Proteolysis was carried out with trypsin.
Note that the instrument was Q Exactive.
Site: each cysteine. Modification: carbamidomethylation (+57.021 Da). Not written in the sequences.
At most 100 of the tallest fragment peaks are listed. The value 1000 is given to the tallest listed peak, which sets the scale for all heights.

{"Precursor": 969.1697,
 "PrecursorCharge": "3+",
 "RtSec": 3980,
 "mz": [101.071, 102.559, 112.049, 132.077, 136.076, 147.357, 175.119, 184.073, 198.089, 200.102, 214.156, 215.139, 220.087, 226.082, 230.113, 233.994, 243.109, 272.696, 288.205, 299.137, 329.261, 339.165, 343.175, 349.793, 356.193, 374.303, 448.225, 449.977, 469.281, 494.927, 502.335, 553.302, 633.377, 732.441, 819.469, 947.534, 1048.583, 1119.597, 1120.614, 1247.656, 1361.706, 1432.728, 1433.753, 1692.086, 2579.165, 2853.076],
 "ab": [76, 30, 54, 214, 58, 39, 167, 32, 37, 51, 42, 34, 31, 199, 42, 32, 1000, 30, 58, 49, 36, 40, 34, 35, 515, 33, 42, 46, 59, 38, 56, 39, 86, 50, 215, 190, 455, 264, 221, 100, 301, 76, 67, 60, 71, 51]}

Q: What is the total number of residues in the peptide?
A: Its length is 27 residues.

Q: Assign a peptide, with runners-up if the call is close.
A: NQILTQSGTAM[+15.9949]LAQANQATQSVMTLLR
Confidence in the match: secure, 99%
Other candidates: n/a

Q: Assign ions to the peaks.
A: y1 175.119; y2 288.205; y4 502.335; y5 633.377; y6 732.441; y7 819.469; y8 947.534; y9 1048.583; y10 1119.597; y11 1247.656; y12 1361.706; b2 243.109; b3 356.193; b4 469.281; b2-17 226.082; b3-17 339.165; b5-17 553.302; internal-AQ 200.102; internal-LT 215.139; internal-TQ 230.113; immonium Q 101.071

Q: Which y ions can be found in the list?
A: y1, y2, y4, y5, y6, y7, y8, y9, y10, y11 and y12.

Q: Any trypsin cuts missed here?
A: None present.

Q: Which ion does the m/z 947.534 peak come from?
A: m/z: 947.534 | Ion: y8 | Description: the last 8 residues (QSVMTLLR), charge 1+

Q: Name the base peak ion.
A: The identity of the m/z 243.109 peak is b2: the first 2 residues (NQ), charge 1+.